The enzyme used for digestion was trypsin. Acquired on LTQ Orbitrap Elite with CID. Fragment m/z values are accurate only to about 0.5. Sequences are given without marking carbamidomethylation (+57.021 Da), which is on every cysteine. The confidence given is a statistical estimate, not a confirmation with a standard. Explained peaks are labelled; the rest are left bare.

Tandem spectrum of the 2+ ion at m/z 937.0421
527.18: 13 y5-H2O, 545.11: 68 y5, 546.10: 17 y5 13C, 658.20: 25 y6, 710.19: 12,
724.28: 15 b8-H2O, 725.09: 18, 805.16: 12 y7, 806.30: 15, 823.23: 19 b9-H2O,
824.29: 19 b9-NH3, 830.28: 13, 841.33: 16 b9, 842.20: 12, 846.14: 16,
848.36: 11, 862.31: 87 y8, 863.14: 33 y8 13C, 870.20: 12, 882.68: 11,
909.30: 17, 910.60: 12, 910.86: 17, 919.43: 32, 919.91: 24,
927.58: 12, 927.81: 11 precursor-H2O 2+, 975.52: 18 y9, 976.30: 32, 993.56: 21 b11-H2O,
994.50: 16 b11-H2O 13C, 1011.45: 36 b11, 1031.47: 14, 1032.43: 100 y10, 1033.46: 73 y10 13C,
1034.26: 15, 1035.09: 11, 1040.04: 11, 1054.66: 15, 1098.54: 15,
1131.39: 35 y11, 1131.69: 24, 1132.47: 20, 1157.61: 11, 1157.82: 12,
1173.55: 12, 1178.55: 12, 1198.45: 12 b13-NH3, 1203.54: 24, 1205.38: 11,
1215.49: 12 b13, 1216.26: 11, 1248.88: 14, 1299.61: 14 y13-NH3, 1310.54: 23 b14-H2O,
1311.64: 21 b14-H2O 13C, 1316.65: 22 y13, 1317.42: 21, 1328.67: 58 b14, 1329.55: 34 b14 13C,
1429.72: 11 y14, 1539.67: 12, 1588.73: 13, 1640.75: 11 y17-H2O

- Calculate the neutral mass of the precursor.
  1872.070 Da, obtained as 2 × (m/z − 1.00728).

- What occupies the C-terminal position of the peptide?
  Lysine, written K.

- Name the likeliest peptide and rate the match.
  1. TLAGTLNAVGLGFLPLTSK | 0.99

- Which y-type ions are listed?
  y5, y6, y7, y8, y9, y10, y11, y13 and y14.